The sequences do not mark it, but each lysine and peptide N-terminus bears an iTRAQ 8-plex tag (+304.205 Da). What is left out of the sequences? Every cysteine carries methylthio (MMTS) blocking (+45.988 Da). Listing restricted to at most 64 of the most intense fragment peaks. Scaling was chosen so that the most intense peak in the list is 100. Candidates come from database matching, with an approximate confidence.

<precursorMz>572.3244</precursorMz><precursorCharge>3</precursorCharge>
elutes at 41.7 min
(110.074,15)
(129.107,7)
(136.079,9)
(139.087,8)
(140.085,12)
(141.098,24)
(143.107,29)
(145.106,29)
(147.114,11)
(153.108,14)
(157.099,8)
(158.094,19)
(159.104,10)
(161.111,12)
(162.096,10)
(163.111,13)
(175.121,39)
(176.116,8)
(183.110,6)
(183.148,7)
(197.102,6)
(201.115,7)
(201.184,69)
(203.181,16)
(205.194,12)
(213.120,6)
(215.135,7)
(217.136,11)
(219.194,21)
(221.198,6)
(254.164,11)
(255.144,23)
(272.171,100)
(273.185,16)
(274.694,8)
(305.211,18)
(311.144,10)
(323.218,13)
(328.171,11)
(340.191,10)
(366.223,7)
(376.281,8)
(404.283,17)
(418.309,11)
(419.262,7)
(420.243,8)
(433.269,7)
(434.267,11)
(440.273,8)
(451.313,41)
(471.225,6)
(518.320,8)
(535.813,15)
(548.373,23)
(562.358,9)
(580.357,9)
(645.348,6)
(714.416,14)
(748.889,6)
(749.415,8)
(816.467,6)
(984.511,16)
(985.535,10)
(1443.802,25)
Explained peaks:
ion	m/z
y1 +R	175.121
y2 +P	272.171
y3++ +E	201.115
y5 +MI	645.348
y8 +PLE	984.511
b1 +V	404.283
b2 +N	518.320
b4++ +GR	366.223
b7++ +PLE	535.813
b10 +MIE	1443.802
y1-NH3	158.094
y2-NH3	255.144
b4-NH3	714.416
a1	376.281
int NGR	328.171
int PLEM	471.225
tag ion	305.211
Best match: VNGRPLEMIEPR [99%]
Modified residues: only the fixed ones | Molecular formula: C67[13C]7H127N22[15N]O21S | Bond coverage: 7 of 11 | From protein: Small ribosomal subunit protein uS9 (RPS16, P62249) | Observed mass: 1713.951 Da | Residues the ladder does not order: G3-R4, P5-E7, M8-I9

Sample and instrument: The sample is from Homo sapiens. Experimental condition: strain: Calu-3; material: cells. The peptides come from proteins digested with trypsin. Acquisition was done on TripleTOF 5600.